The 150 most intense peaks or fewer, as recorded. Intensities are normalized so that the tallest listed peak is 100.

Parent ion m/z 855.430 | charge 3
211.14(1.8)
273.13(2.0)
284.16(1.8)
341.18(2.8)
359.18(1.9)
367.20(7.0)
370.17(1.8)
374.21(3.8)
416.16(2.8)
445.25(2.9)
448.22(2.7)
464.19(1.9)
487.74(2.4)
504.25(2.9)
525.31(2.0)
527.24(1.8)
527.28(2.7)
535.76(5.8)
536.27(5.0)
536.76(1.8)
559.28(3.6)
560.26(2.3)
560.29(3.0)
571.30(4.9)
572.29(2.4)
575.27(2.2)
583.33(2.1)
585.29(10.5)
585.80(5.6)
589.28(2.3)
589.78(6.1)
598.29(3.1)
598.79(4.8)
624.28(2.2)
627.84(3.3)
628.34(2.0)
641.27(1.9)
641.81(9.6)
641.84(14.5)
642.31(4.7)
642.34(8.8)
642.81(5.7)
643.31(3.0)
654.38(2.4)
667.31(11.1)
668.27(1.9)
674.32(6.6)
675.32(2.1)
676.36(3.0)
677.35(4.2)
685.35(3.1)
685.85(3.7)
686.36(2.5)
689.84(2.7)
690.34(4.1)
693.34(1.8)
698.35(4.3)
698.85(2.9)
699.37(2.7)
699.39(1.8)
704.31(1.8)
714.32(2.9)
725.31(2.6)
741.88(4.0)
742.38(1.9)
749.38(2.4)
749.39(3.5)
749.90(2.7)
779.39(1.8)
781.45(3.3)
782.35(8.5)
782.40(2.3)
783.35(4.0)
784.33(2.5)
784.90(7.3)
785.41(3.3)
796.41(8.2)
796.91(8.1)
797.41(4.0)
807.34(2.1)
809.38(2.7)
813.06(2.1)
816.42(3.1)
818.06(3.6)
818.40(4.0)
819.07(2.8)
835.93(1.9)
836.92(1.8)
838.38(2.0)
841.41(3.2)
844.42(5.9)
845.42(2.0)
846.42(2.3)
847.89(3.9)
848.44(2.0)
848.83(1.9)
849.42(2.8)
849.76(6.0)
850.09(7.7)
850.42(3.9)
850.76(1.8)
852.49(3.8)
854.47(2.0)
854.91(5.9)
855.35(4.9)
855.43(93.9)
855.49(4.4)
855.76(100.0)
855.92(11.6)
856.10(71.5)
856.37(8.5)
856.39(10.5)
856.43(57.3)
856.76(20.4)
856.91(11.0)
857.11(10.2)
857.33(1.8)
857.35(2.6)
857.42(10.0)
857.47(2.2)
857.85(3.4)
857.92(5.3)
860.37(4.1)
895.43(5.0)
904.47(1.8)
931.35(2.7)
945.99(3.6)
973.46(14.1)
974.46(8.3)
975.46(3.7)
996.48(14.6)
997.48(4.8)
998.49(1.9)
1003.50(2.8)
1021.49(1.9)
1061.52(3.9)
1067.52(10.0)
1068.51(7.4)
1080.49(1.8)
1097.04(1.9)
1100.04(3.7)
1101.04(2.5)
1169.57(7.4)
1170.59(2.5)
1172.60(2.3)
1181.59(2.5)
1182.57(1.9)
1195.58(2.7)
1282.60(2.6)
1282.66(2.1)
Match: LPYANN(+0.98)GLEPVISQATIDYHYGK, 0.80 / PLYANN(+0.98)GLEPVISQATIDYHYGK, 0.15
Fragment annotation under the best match:
* 211.14 = b2
* 367.20 = y3
* 374.21 = b3
* 445.25 = b4
* 448.22 = y7^2
* 504.25 = y4
* 559.28 = b5
* 589.28 = y10-18^2
* 589.78 = y10-17^2
* 598.29 = y10^2
* 641.81 = y11^2
* 642.31 = y11^2 isotope
* 642.81 = y11^2 2nd isotope
* 667.31 = y5
* 674.32 = b6
* 675.32 = b6 isotope
* 689.84 = y12-17^2
* 690.34 = y12-17^2 isotope
* 698.35 = y12^2
* 698.85 = y12^2 isotope
* 714.32 = b7-17
* 782.35 = y6
* 796.41 = y14^2
* 796.91 = y14^2 isotope
* 816.42 = a8
* 844.42 = b8
* 845.42 = b8 isotope
* 849.42 = prec-18^3
* 849.76 = prec-17^3
* 850.09 = prec-17^3 isotope
* 850.42 = prec-17^3 2nd isotope
* 850.76 = prec-17^3 3rd isotope
* 855.43 = prec^3
* 855.76 = prec^3 isotope
* 856.10 = prec^3 2nd isotope
* 856.43 = prec^3 3rd isotope
* 895.43 = y7
* 945.99 = y17^2
* 973.46 = b9
* 974.46 = b9 isotope
* 975.46 = b9 2nd isotope
* 996.48 = y8
* 997.48 = y8 isotope
* 998.49 = y8 2nd isotope
* 1003.50 = y18^2
* 1067.52 = y9
* 1068.51 = y9 isotope
* 1169.57 = b11
* 1170.59 = b11 isotope
* 1195.58 = y10
* 1282.60 = y11
* 1282.66 = b12

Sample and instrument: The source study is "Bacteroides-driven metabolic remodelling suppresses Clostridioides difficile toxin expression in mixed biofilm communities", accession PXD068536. The origin of the sample is Phocaeicola dorei CL02T00C15. Sample details: strain: CL02T00C15; medium: SAB+ broth. Digestion: trypsin. Data were collected on timsTOF Pro.